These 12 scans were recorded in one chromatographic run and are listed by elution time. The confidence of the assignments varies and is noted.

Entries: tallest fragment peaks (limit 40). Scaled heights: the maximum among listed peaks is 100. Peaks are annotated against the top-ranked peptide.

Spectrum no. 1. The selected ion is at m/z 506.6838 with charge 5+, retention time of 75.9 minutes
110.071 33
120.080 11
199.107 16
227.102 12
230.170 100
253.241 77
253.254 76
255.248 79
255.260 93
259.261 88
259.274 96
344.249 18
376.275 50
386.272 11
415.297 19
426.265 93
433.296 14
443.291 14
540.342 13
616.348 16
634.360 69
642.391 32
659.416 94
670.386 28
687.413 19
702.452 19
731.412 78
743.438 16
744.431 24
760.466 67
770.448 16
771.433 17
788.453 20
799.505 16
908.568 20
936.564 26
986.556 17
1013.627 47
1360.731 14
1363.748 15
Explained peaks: 110.071 = imm. H | 230.170 = tag ion | 376.275 = y1 | 433.296 = y2 | 702.452 = b2 | 799.505 = b3 | 908.568 = a4 | 936.564 = b4
Shortlist:
1) [TMT6plex]-DK[TMT6plex]PHMNVGTIGHVDHGK[TMT6plex] [0.90]
Calculated mass: 2528.3890 Da | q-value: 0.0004 | Residues the ladder does not order: D1-K2, M5-H15
Apparently also in the isolation window: [TMT6plex]-RGPFTPEEK[TMT6plex]/3 at m/z 506.96, with 443.291 = b2 | 540.342 = b3 | 634.360 = y3 | 687.413 = b4 | 731.412 = y4

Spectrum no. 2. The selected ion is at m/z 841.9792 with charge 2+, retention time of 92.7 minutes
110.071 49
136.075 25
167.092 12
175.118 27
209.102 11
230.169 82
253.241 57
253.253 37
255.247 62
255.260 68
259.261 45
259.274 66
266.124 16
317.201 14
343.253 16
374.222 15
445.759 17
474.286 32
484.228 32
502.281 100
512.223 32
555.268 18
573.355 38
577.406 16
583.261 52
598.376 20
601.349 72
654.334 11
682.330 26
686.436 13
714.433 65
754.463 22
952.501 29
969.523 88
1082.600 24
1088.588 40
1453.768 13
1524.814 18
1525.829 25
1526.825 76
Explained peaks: 110.071 = imm. H | 136.075 = imm. Y | 175.118 = y1 | 230.169 = tag ion | 266.124 = int GHA | 317.201 = b1 | 374.222 = b2 | 474.286 = a3 | 502.281 = b3 | 512.223 = int PGYGH | 573.355 = a4 | 583.261 = int PGYGHA | 601.349 = b4 | 686.436 = a5 | 714.433 = b5 | 952.501 = y9-NH3 | 969.523 = y9 | 1082.600 = y10 | 1088.588 = b9
Shortlist:
1) [TMT6plex]-SGQVIPGYGHAVLR [0.99]
Calculated mass: 1681.9467 Da | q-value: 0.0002 | Residues the ladder does not order: P6-G9, H10-L13

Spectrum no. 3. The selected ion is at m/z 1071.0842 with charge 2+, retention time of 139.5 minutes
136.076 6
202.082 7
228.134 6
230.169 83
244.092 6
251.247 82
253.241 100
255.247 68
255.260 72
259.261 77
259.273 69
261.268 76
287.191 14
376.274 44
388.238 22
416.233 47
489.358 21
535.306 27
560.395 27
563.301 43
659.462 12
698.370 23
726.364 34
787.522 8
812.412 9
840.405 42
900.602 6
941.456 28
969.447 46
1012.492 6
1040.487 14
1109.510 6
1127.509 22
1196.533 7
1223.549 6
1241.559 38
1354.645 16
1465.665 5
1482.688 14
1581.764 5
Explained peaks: 136.076 = imm. Y | 202.082 = int SN | 228.134 = int NL | 230.169 = tag ion | 244.092 = int NE | 287.191 = b1 | 376.274 = y1 | 388.238 = a2 | 416.233 = b2 | 489.358 = y2 | 535.306 = a3 | 560.395 = y3 | 563.301 = b3 | 659.462 = y4 | 698.370 = a4 | 726.364 = b4 | 787.522 = y5 | 812.412 = a5 | 840.405 = b5 | 900.602 = y6 | 941.456 = a6 | 969.447 = b6 | 1012.492 = a7 | 1040.487 = b7 | 1109.510 = b8-H2O | 1127.509 = b8 | 1223.549 = b9-H2O | 1241.559 = b9 | 1354.645 = b10 | 1465.665 = b11-NH3 | 1482.688 = b11 | 1581.764 = b12
Shortlist:
1) [TMT6plex]-GEFYNEASNLQVAIK[TMT6plex] [0.99]
Calculated mass: 2140.1570 Da | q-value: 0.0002 | Residues the ladder does not order: none

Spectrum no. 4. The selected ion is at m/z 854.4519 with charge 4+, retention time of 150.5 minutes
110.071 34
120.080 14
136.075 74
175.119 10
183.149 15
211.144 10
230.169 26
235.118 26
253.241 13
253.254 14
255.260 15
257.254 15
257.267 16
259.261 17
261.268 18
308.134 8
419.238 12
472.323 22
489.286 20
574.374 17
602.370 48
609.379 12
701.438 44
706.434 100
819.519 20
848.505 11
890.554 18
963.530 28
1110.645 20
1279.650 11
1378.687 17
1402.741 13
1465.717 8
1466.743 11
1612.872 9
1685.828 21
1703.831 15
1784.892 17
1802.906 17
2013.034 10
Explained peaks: 110.071 = imm. H | 120.080 = imm. F | 136.075 = imm. Y | 175.119 = y1 | 183.149 = int PI-CO | 211.144 = int PI | 230.169 = tag ion | 235.118 = int PH | 419.238 = int ALPH | 472.323 = y4 | 489.286 = b3 | 574.374 = a4 | 602.370 = b4 | 609.379 = y5 | 701.438 = b5 | 706.434 = y6 | 819.519 = y7 | 848.505 = b6 | 890.554 = y8 | 963.530 = b7 | 1110.645 = y10 | 1378.687 = b12 | 1402.741 = y12 | 1465.717 = b13 | 1612.872 = y14 | 1685.828 = b15-H2O | 1703.831 = b15 | 1784.892 = b16-H2O | 1802.906 = b16 | 2013.034 = b18
Shortlist:
1) [TMT6plex]-TTGIVFDSGDGVSHTVPIYEGYALPHAIIR [0.99]
Calculated mass: 3413.7822 Da | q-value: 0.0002 | Residues the ladder does not order: T1-G3, S8-V12, H14-T15, P17-I18, Y19-E20, G21-Y22, A27-I29

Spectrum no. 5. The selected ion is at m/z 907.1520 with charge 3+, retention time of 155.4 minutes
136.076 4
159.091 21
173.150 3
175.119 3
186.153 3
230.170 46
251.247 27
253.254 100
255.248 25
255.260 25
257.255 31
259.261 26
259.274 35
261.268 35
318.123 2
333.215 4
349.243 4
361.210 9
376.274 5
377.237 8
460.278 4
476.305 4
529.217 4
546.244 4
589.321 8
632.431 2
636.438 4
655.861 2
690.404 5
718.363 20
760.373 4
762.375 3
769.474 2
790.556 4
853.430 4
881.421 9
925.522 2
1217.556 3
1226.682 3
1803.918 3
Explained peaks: 175.119 = y1 | 230.170 = tag ion | 318.123 = y2-NH3 | 349.243 = a1 | 377.237 = b1 | 476.305 = b2 | 529.217 = y4-NH3 | 546.244 = y4 | 690.404 = b4 | 760.373 = y6 | 1217.556 = y10
Shortlist:
1) [TMT6plex]-FVVDLDK[TMT6plex]NIDINDITPNC[Carbamidomethyl]R [0.90]
Calculated mass: 2718.4416 Da | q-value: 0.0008 | Residues the ladder does not order: V3-D4, L5-I9, D10-D13, I14-T15, P16-C18
Apparently also in the isolation window: [TMT6plex]-MVEEYWNWEGDFDGK[TMT6plex]K[TMT6plex]/3 at m/z 907.46, with 376.274 = y1 | 460.278 = b2 | 589.321 = b3 | 718.363 = b4 | 790.556 = y3 | 881.421 = b5

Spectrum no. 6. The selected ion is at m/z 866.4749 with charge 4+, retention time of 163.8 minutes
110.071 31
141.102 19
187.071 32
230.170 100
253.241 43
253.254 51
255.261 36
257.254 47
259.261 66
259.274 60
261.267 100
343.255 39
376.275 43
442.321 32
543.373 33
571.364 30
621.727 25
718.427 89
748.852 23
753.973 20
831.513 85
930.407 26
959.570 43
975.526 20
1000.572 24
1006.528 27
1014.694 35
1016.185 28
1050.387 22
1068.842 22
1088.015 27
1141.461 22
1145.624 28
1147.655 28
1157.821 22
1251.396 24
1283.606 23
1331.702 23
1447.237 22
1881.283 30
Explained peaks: 230.170 = tag ion | 343.255 = b1 | 376.275 = y1 | 442.321 = b2 | 543.373 = y6²⁺ | 571.364 = b3 | 718.427 = b4 | 831.513 = b5 | 959.570 = b6 | 1014.694 = y5 | 1145.624 = b8 | 1331.702 = b10
Shortlist:
1) [TMT6plex]-IVEFLQGEGEVSAMTGDGVNDAPALK[TMT6plex]K[TMT6plex] [0.90]
Calculated mass: 3461.8685 Da | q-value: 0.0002 | Residues the ladder does not order: G7-E8, G9-E10, V11-D21, P23-K26

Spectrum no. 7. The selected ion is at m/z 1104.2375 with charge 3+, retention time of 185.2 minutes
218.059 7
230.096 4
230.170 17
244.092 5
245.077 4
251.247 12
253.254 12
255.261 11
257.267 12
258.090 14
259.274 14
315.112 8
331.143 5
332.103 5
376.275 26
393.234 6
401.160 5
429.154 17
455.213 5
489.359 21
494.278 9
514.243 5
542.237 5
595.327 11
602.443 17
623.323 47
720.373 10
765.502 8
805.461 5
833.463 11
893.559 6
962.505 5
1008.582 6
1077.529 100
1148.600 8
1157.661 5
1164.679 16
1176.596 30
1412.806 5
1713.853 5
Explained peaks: 218.059 = int C[Carbamidomethyl]G | 230.096 = int PC[Carbamidomethyl]-CO | 230.170 = tag ion | 244.092 = int DQ | 245.077 = int ED | 258.090 = int PC[Carbamidomethyl] | 315.112 = int PC[Carbamidomethyl]G | 331.143 = int IC[Carbamidomethyl]G | 332.103 = int C[Carbamidomethyl]GN | 376.275 = y1 | 393.234 = b1 | 429.154 = int PC[Carbamidomethyl]GN | 455.213 = int PIED | 489.359 = y2 | 494.278 = b2 | 542.237 = int PC[Carbamidomethyl]GNI | 595.327 = a3 | 602.443 = y3 | 623.323 = b3 | 720.373 = b4 | 765.502 = y4 | 805.461 = a5 | 833.463 = b5 | 893.559 = y5 | 962.505 = b6 | 1008.582 = y6 | 1077.529 = b7 | 1148.600 = a8 | 1164.679 = y8 | 1176.596 = b8
Shortlist:
1) [TMT6plex]-YTEPIEDVPC[Carbamidomethyl]GNIC[Carbamidomethyl]GLVGVDQYLIK[TMT6plex] [0.99]
Calculated mass: 3309.7031 Da | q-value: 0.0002 | Residues the ladder does not order: P9-V17, G18-V19

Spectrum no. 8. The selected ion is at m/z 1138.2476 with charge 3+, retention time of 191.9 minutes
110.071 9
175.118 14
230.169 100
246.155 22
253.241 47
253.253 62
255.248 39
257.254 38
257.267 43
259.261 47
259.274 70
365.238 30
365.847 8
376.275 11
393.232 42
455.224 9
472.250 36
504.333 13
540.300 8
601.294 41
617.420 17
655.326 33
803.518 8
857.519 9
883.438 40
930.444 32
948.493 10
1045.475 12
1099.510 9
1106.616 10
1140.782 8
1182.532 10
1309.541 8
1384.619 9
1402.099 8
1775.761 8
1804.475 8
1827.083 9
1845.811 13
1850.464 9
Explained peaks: 175.118 = y1 | 230.169 = tag ion | 246.155 = y2 | 365.238 = a1 | 393.232 = b1 | 455.224 = y4-NH3 | 472.250 = y4 | 601.294 = y5 | 930.444 = y8 | 948.493 = int PNK[TMT6plex]YES | 1045.475 = y9 | 1384.619 = y12-NH3
Shortlist:
1) [TMT6plex]-YPNK[TMT6plex]YESIIATLC[Carbamidomethyl]ENLDTLDEPEAR [0.90]
Calculated mass: 3411.7274 Da | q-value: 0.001 | Residues the ladder does not order: P2-L16, T18-D20, P22-E23
Apparently also in the isolation window: [TMT6plex]-YFDLDESM[Oxidation]LLSVIQK[TMT6plex]/2 at m/z 1138.11, with 376.275 = y1 | 504.333 = y2 | 540.300 = b2 | 617.420 = y3 | 655.326 = b3 | 803.518 = y5 | 883.438 = b5 | 1099.510 = b7

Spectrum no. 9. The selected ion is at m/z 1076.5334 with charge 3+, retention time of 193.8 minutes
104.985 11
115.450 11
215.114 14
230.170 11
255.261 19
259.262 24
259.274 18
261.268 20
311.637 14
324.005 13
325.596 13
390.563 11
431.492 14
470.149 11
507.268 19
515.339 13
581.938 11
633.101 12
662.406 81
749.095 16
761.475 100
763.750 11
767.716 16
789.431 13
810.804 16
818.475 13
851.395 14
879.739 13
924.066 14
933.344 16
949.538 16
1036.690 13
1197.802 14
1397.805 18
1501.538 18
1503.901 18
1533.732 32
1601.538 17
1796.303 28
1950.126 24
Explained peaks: 215.114 = y2-NH3 | 230.170 = tag ion | 507.268 = y5 | 515.339 = b3 | 662.406 = b4 | 761.475 = b5 | 818.475 = y8 | 1533.732 = y14
Shortlist:
1) [TMT6plex]-ITAFVPNDGC[Carbamidomethyl]LNYVEENDEVLVAGFGR [0.60]

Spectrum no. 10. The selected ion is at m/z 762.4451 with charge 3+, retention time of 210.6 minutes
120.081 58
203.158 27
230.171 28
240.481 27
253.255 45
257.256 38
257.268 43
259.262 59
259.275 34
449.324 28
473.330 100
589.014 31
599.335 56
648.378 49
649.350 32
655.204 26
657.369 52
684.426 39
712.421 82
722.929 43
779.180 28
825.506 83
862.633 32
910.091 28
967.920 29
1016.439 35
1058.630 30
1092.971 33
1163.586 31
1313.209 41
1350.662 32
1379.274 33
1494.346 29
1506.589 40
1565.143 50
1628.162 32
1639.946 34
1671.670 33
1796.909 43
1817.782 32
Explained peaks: 120.081 = imm. F | 230.171 = tag ion | 473.330 = y2 | 599.335 = b4 | 648.378 = y10-H2O²⁺ | 684.426 = a5 | 712.421 = b5 | 825.506 = b6
Shortlist:
1) [TMT6plex]-NSPAIIFIDELDAIAPK[TMT6plex] [0.90]
Calculated mass: 2284.3084 Da | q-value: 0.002 | Residues the ladder does not order: N1-A4, F7-A15, P16-K17

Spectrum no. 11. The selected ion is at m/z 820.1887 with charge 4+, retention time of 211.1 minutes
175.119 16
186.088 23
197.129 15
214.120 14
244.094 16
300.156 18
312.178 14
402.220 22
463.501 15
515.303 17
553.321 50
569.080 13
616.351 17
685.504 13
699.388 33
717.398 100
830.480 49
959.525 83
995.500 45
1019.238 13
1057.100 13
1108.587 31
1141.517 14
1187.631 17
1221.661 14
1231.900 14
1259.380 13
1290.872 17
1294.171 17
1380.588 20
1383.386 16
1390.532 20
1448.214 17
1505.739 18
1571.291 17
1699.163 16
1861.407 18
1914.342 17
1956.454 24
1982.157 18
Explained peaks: 175.119 = y1 | 186.088 = int NA | 214.120 = int VN | 244.094 = int NE | 300.156 = int IDA | 312.178 = y2 | 402.220 = b2 | 515.303 = b3 | 553.321 = y5 | 616.351 = b4 | 699.388 = b5-H2O | 717.398 = b5 | 830.480 = b6 | 959.525 = b7 | 995.500 = y11 | 1108.587 = y12 | 1187.631 = b9 | 1221.661 = y13
Shortlist:
1) [TMT6plex]-GDITTLEIDAIVNAANESLLGGGGVDGAIHR [0.90]
Calculated mass: 3276.7153 Da | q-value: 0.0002 | Residues the ladder does not order: G1-D2, I8-D9, A10-S18, G21-D26, G27-I29

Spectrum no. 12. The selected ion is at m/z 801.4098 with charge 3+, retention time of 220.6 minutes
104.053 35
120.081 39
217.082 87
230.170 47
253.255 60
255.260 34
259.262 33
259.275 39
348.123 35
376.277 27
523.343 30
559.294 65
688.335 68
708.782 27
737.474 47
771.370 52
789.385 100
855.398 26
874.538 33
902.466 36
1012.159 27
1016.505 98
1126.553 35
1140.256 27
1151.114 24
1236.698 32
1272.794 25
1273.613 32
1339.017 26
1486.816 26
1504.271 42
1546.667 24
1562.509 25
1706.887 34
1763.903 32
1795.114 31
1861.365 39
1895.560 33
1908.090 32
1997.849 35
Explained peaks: 104.053 = imm. M | 120.081 = imm. F | 230.170 = tag ion | 559.294 = b3 | 688.335 = b4 | 771.370 = b5-H2O | 789.385 = b5 | 855.398 = y7 | 902.466 = b6 | 1016.505 = b7 | 1126.553 = y10 | 1273.613 = y11
Shortlist:
1) [TMT6plex]-DVDETLNIFSLASGLMYER [0.90]
Calculated mass: 2401.2038 Da | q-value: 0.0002 | Residues the ladder does not order: D1-D3, S10-A12, S13-R19

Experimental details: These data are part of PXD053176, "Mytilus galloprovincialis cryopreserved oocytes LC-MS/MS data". organism=Mytilus galloprovincialis. Sample details: material: oocytes; multiplexed conditions: seawater control, DMSO 1.5 M, ethylene glycol 1.5 M, each cryoprotectant with flash freezing or monitored slow freezing; fraction: 5. Proteolysis was carried out with trypsin. Instrument = LTQ Orbitrap Elite.